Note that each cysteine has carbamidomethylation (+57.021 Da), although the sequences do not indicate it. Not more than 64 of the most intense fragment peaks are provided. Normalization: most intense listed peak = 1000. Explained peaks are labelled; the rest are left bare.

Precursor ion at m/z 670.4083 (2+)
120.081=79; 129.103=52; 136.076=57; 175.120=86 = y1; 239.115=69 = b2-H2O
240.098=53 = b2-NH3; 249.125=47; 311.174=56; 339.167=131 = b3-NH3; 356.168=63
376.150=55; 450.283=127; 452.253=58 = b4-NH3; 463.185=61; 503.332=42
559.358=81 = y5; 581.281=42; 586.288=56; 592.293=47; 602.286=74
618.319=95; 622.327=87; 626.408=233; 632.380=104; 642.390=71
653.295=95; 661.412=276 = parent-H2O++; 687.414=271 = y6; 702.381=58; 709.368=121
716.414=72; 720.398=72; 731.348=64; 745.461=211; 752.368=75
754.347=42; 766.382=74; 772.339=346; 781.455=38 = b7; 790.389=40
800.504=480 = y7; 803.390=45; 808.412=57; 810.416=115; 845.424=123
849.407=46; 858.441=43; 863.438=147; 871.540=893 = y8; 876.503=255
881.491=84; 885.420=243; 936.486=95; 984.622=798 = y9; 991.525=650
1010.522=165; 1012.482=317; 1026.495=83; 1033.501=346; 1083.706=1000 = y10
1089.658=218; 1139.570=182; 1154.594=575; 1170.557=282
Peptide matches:
#1 QQVLALQSALLR, almost certain, 99%
PTMs: none | Formula: C59H106N18O17 | Explained intensity: 38% | Measured neutral mass: 1338.802 Da | Stretches of unproven order: S8-L11

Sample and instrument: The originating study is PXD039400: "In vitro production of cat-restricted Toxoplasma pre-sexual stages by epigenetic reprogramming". The study covers Homo sapiens and Toxoplasma gondii RH. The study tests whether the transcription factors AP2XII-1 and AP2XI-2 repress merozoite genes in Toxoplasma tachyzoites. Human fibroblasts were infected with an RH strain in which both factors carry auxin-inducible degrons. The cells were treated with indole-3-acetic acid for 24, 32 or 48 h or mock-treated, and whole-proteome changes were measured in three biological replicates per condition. Conditions of this sample: strain: RH AP2XII-1 mAID / AP2XI-2 mAID; material: infected human foreskin fibroblast cells; genotype: AP2XII-1 and AP2XI-2 conditional double knockdown (auxin-inducible degron); treatment: indole-3-acetic acid (AP2 depletion); time: 48 h; medium: DMEM with 10% fetal bovine serum. Digestion enzyme: trypsin. Instrument of acquisition: Q Exactive HF.